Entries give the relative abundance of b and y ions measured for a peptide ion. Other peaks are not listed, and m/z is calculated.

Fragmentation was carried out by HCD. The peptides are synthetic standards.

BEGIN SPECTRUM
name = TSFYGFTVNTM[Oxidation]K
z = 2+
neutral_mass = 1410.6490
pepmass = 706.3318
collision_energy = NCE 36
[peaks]
147.11;17% "y1"|189.09;100% "b2"|294.15;62% "y2"|336.16;34% "b3"
395.20;77% "y3"|509.24;94% "y4"|608.31;40% "y5"|709.35;53% "y6"
856.42;21% "y7"|913.44;81% "y8"|1076.51;28% "y9"|1223.58;6% "y10"
END SPECTRUM

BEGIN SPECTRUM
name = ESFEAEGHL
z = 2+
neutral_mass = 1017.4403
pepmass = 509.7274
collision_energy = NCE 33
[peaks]
132.10;1% "y1"|217.08;13% "b2"|269.16;36% "y2"|326.18;46% "y3"
364.15;3% "b3"|401.69;4% "y7++"|455.22;33% "y4"|526.26;100% "y5"
655.30;58% "y6"|802.37;29% "y7"|889.41;9% "y8"
END SPECTRUM

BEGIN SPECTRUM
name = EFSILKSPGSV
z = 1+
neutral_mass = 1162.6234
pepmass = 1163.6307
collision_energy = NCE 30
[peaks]
277.12;7% "b2"|359.19;25% "y4"|364.15;38% "b3"|446.22;20% "y5"
477.23;39% "b4"|574.32;27% "y6"|590.32;23% "b5"|687.40;17% "y7"
718.41;8% "b6"|805.45;100% "b7"
END SPECTRUM

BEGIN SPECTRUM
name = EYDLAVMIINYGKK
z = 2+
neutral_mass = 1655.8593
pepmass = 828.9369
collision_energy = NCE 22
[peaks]
147.11;9% "y1"|275.21;3% "y2"|293.11;6% "b2"|332.23;9% "y3"
408.14;27% "b3"|495.29;8% "y4"|521.22;19% "b4"|568.83;5% "y10++"
592.26;44% "b5"|609.34;21% "y5"|625.37;17% "y11++"|682.88;24% "y12++"
691.33;44% "b6"|722.42;39% "y6"|764.42;11% "y13++"|822.37;23% "b7"
835.50;48% "y7"|935.45;15% "b8"|966.54;100% "y8"|1048.54;8% "b9"
1065.61;82% "y9"|1136.65;54% "y10"|1249.73;10% "y11"|1325.64;4% "b11"
1364.76;10% "y12"
END SPECTRUM

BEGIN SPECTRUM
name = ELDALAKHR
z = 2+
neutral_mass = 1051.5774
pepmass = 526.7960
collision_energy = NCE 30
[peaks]
175.12;58% "y1"|243.13;14% "b2"|312.18;45% "y2"|312.70;8% "y5++"
348.22;29% "y6++"|358.16;18% "b3"|405.73;34% "y7++"|429.20;17% "b4"
440.27;37% "y3"|462.27;23% "y8++"|511.31;100% "y4"|542.28;7% "b5"
624.39;44% "y5"|695.43;30% "y6"|810.46;75% "y7"
END SPECTRUM

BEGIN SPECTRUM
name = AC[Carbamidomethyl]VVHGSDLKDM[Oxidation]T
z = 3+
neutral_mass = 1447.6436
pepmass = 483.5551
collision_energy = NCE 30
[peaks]
120.07;4% "y1"|232.08;39% "b2"|267.10;6% "y2"|284.14;4% "b5++"
331.14;6% "b3"|382.13;6% "y3"|430.21;2% "b4"|510.22;100% "y4"
559.76;26% "y10++"|567.27;1% "b5"|591.78;3% "b11++"|609.30;47% "y11++"
623.31;11% "y5"|689.31;40% "y12++"|738.33;5% "y6"|825.37;5% "y7"
826.35;4% "b8"|882.39;24% "y8"|1019.45;8% "y9"|1118.51;1% "y10"
END SPECTRUM

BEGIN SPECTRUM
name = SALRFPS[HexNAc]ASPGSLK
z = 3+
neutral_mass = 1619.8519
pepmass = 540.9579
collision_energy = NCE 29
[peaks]
147.11;39% "y1"|159.08;17% "b2"|251.16;13% "y5++"|260.20;25% "y2"
272.16;2% "b3"|294.67;6% "y6++"|347.23;10% "y3"|404.25;3% "y4"
428.26;23% "b4"|501.30;100% "y5"|575.33;22% "b5"|588.34;24% "y6"
659.37;12% "y7"|675.36;3% "y11++"|731.90;17% "y12++"
END SPECTRUM

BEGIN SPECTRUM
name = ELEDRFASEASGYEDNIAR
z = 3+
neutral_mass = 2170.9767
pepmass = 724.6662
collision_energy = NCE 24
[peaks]
175.12;11% "y1"|243.13;13% "b2"|246.16;21% "y2"|359.18;3% "y6++"
359.24;5% "y3"|372.18;1% "b3"|431.21;4% "b7++"|440.71;28% "y7++"
469.22;11% "y8++"|473.28;16% "y4"|474.72;4% "b8++"|512.74;38% "y9++"
539.25;36% "b9++"|548.26;15% "y10++"|574.76;35% "b10++"|588.31;54% "y5"
612.78;3% "y11++"|618.28;21% "b11++"|643.30;3% "b5"|646.79;12% "b12++"
656.29;5% "y12++"|717.35;100% "y6"|728.32;9% "b13++"|790.37;4% "b6"
792.84;5% "b14++"|843.40;30% "y15++"|850.36;3% "b15++"|861.41;17% "b7"
880.42;52% "y7"|900.91;5% "y16++"|937.44;88% "y8"|948.44;10% "b8"
963.92;4% "b17++"|965.43;27% "y17++"|1024.47;66% "y9"|1077.48;22% "b9"
1095.51;17% "y10"|1148.52;25% "b10"|1224.55;1% "y11"|1235.55;11% "b11"
1292.58;19% "b12"|1311.58;2% "y12"
END SPECTRUM

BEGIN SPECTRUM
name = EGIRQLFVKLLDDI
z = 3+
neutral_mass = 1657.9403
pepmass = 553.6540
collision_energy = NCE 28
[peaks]
132.10;74% "y1"|247.13;22% "y2"|349.20;5% "b6++"|362.16;4% "y3"
422.74;3% "b7++"|456.26;3% "b4"|536.32;6% "b9++"|592.86;23% "b10++"
649.40;10% "b11++"|680.40;14% "y11++"|697.40;19% "b6"|706.92;23% "b12++"
716.42;26% "y6"|736.95;5% "y12++"|764.43;100% "b13++"|815.49;23% "y7"
844.47;12% "b7"|943.54;23% "b8"|962.56;11% "y8"
END SPECTRUM

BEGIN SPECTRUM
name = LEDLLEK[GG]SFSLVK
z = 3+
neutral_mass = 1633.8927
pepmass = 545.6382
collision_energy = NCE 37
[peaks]
147.11;53% "y1"|243.13;59% "b2"|246.18;41% "y2"|297.19;1% "y5++"
358.16;100% "b3"|359.27;15% "y3"|446.30;38% "y4"|461.77;8% "y7++"
471.24;26% "b4"|526.29;4% "y8++"|582.83;16% "y9++"|584.33;6% "b5"
593.37;34% "y5"|639.38;2% "y10++"|680.40;90% "y6"|713.37;6% "b6"
761.41;2% "y12++"|922.54;34% "y7"|1051.58;44% "y8"|1164.66;18% "y9"
1277.75;1% "y10"
END SPECTRUM

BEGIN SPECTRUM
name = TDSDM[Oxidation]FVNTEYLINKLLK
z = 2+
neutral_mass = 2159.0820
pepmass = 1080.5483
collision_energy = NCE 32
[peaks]
147.11;19% "y1"|217.08;16% "b2"|260.20;27% "y2"|304.11;10% "b3"
373.28;24% "y3"|419.14;28% "b4"|501.38;23% "y4"|566.18;32% "b5"
615.42;58% "y5"|713.24;22% "b6"|728.50;29% "y6"|841.59;26% "y7"
1004.65;43% "y8"|1133.69;15% "y9"|1234.74;43% "y10"|1348.78;100% "y11"
1447.85;44% "y12"|1594.92;22% "y13"
END SPECTRUM

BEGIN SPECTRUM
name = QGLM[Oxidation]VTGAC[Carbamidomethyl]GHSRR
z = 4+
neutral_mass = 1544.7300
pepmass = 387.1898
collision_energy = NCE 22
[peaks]
175.12;3% "y1"|299.17;4% "b3"|300.81;2% "y8+++"|306.67;3% "y5++"
334.49;5% "y9+++"|386.69;10% "y6++"|422.20;8% "y7++"|446.21;14% "b4"
450.71;100% "y8++"|501.24;44% "y9++"|545.28;7% "b5"|550.77;7% "y10++"
END SPECTRUM

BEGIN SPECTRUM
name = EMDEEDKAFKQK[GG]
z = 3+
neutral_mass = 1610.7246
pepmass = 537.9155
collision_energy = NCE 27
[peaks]
261.09;2% "b2"|261.16;2% "y1"|332.69;2% "y4++"|432.26;5% "y6++"
489.77;13% "y7++"|517.31;16% "y3"|554.29;25% "y8++"|618.81;24% "y9++"
664.38;12% "y4"|676.33;100% "y10++"|735.41;9% "y5"|741.85;10% "y11++"
END SPECTRUM